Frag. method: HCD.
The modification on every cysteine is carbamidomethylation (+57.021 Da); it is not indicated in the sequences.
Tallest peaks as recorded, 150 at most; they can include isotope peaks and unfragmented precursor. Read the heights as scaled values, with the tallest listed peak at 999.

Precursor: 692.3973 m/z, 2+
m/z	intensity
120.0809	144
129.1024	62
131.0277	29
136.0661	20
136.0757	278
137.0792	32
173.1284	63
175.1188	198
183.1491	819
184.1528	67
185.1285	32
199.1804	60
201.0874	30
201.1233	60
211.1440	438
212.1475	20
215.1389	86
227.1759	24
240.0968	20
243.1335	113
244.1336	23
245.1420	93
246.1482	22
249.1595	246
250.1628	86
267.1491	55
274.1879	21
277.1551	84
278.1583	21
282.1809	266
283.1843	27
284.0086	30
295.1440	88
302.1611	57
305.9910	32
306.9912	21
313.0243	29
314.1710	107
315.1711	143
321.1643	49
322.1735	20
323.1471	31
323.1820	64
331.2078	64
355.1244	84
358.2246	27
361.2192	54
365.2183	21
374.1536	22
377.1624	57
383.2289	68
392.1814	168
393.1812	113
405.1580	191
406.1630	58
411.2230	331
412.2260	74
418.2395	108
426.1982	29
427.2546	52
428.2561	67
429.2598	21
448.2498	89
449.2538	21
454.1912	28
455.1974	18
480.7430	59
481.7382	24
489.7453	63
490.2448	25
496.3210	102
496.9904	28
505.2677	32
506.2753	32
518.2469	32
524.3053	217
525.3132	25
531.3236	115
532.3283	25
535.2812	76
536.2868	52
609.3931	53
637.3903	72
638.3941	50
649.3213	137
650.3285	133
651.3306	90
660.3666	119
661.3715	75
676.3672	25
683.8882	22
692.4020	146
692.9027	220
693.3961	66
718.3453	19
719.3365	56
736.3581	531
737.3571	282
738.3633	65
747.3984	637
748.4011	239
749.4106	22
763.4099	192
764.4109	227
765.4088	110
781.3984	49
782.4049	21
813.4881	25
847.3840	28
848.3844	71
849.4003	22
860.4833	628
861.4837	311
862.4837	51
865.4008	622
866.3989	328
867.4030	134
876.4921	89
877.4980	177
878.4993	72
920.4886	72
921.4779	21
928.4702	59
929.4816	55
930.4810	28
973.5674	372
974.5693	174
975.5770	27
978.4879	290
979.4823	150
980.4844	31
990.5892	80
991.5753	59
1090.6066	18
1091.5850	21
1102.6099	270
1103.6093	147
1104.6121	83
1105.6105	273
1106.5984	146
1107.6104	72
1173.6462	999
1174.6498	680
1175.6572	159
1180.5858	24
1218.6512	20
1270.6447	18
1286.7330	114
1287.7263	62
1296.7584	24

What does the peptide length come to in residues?
13 residues in total.

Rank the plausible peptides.
1. PIAELLSQ(deam)LSGVR, 99%

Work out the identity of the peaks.
y1 175.1188, y2 274.1879, y3 331.2078, y4 418.2395, y5 531.3236, y6 660.3666, y7 747.3984, y8 860.4833, y9 973.5674, y10 1102.6099, y11 1173.6462, y12 1286.7330, b2 211.1440, b3 282.1809, b4 411.2230, b5 524.3053, b6 637.3903, y6-17^2 322.1735, a2 183.1491, a4 383.2289, a6 609.3931, p-17^2 683.8882, int. LS-28 173.1284, int. IA 185.1285, int. LL-28 199.1804, int. AE 201.0874, int. LS 201.1233, int. EL-28 215.1389, int. LL 227.1759, int. EL 243.1335, int. IAE 314.1710, int. IAEL 427.2546, a2 13C 184.1528, b2 13C 212.1475, b3 13C 283.1843, b4 13C 412.2260, b5 13C 525.3132, y5 13C 532.3283, b6 13C 638.3941, y6 13C 661.3715, y7 13C 748.4011, y7 13C2 749.4106, y8 13C 861.4837, y8 13C2 862.4837, y9 13C 974.5693, y9 13C2 975.5770, y10 13C 1103.6093, y10 13C2 1104.6121, y11 13C 1174.6498, y11 13C2 1175.6572, y12 13C 1287.7263

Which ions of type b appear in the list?
b2, b3, b4, b5 and b6.

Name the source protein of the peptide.
E3 ubiquitin-protein ligase KCMF1 (KCMF1, Q9P0J7), residues 198 to 210.

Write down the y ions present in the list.
y1, y2, y3, y4, y5, y6, y7, y8, y9, y10, y11 and y12.

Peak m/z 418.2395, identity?
Peak at m/z 418.2395, assigned y4: the last 4 residues (SGVR), charge 1+.